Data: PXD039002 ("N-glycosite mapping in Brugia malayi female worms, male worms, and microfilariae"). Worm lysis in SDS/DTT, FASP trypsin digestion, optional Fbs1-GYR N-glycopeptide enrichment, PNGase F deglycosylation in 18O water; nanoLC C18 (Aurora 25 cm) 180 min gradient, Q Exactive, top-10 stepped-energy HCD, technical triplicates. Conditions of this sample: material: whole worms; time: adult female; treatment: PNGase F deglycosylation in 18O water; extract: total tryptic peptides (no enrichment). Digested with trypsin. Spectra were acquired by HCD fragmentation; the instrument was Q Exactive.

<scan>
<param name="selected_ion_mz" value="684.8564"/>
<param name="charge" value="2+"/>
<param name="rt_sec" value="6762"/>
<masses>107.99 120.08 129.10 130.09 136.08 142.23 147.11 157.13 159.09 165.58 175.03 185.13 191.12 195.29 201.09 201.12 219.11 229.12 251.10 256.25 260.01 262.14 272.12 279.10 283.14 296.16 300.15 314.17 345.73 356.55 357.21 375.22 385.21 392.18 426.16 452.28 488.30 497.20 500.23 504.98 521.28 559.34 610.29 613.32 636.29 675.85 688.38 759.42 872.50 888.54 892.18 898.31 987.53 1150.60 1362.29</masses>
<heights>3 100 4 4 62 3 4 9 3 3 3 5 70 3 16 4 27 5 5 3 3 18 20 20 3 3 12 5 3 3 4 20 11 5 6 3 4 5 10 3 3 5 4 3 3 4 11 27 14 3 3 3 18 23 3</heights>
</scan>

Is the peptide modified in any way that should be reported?
No, there is none to report.

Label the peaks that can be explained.
- y1 +K, 147.11
- y2 +D, 262.14
- y3 +L, 375.22
- y4 +I, 488.30
- y5 +A, 559.34
- y6 +E, 688.38
- y7 +A, 759.42
- y8 +L, 872.50
- y9 +D, 987.53
- y10 +Y, 1150.60
- b2 +AF, 219.11
- b4 +YD, 497.20
- b5 +L, 610.29
- y1-18, 129.10
- y1-17, 130.09
- y3-18, 357.21
- a2, 191.12
- parent-18^2, 675.85
- LA-28 internal, 157.13
- LA internal, 185.13
- AE internal, 201.09
- DL-28 internal, 201.12
- DL internal, 229.12
- YD-28 internal, 251.10
- AEA internal, 272.12
- YD internal, 279.10
- LAE-18 internal, 296.16
- DLA internal, 300.15
- LAE internal, 314.17
- LAEA internal, 385.21
- YDL internal, 392.18
- FYD internal, 426.16
- F immonium, 120.08
- Y immonium, 136.08

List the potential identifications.
AFYDLAEAILDK - almost certain

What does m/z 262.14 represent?
You are looking at y2 at m/z 262.14, which corresponds to the last 2 residues (DK), charge 1+.